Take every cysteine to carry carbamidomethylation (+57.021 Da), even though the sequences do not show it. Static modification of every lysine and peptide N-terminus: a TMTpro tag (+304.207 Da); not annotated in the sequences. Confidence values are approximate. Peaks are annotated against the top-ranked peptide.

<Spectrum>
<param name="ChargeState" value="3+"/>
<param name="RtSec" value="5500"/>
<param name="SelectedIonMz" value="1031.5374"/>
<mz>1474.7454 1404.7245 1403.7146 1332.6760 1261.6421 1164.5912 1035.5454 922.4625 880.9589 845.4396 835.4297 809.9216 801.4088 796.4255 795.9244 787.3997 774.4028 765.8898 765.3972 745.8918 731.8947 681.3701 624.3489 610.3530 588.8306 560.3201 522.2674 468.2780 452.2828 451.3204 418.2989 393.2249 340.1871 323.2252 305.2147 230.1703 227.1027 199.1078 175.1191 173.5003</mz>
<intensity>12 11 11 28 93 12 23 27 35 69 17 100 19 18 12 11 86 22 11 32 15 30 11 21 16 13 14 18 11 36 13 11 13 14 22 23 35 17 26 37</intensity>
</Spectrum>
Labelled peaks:
  175.1191 y1
  393.2249 y3
  522.2674 y4
  835.4297 y7
  922.4625 y8
  1035.5454 y9
  1164.5912 y10
  1261.6421 y11
  1332.6760 y12
  1403.7146 y13
  1474.7454 y14
  452.2828 b5 2+
  560.3201 b7 2+
  588.8306 b8 2+
  624.3489 b9 2+
  681.3701 b10 2+
  745.8918 b11 2+
  774.4028 b12 2+
  809.9216 b13 2+
  845.4396 b14 2+
  880.9589 b15 2+
  765.3972 b12-H2O 2+
  765.8898 b12-NH3 2+
  801.4088 b13-NH3 2+
  199.1078 internal PE-CO
  227.1027 internal PE
  340.1871 internal PEL
  305.2147 intact tag
  1404.7245 y13 isotope
Top hit: RLSLESEGANEGAAAAPELSALEEAFR
Confidence in the match: 90%
PTMs: only the fixed ones; Calculated monoisotopic mass: 3091.5747 Da; Precursor error: +5.1 ppm; Matched intensity: 79%; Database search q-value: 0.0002; Taxon: Rattus norvegicus; Residues the ladder does not order: R1-E5, S6-E7, A21-E23, A25-F26

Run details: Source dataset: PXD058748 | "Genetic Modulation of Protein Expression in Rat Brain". The sample was prepared from Rattus norvegicus. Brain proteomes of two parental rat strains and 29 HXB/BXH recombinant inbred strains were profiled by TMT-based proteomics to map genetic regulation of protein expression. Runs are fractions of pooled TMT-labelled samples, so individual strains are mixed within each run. The sample: material: whole brain. The sample was digested using trypsin. Acquisition details: instrument Orbitrap Fusion, fragmentation HCD.